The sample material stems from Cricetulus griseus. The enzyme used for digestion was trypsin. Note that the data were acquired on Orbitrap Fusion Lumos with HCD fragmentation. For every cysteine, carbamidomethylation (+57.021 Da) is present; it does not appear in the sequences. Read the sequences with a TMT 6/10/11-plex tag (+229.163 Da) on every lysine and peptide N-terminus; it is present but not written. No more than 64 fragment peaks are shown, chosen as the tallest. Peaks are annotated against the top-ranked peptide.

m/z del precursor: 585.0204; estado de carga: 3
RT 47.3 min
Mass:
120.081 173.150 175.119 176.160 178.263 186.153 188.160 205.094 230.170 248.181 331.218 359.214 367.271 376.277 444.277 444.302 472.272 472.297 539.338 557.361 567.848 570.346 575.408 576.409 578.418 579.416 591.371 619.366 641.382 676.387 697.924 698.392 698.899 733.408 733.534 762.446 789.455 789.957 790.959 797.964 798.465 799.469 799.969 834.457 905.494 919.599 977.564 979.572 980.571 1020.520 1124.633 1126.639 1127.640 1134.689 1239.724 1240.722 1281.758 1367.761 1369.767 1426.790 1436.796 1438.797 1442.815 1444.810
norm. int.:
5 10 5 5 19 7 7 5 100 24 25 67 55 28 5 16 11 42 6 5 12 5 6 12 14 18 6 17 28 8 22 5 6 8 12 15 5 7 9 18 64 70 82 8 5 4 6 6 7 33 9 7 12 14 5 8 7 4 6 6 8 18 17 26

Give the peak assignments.
376.28,y1 +K
733.53,y2 +K
367.27,y2++
919.60,y4 +AD
539.34,y6++ +GT
1134.69,y7 +G
567.85,y7++
1281.76,y8 +F
641.38,y8++
697.92,y9++ +I
359.21,b1 +E
472.30,b2 +I
619.37,b3 +F
676.39,b4 +G
733.41,b5 +G
834.46,b6 +T
905.49,b7 +A
1020.52,b8 +D
331.22,a1
444.30,a2
591.37,a3
120.08,immonium F
230.17,intact tag

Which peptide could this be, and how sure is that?
EIFGGTADKK
Confidence: 99%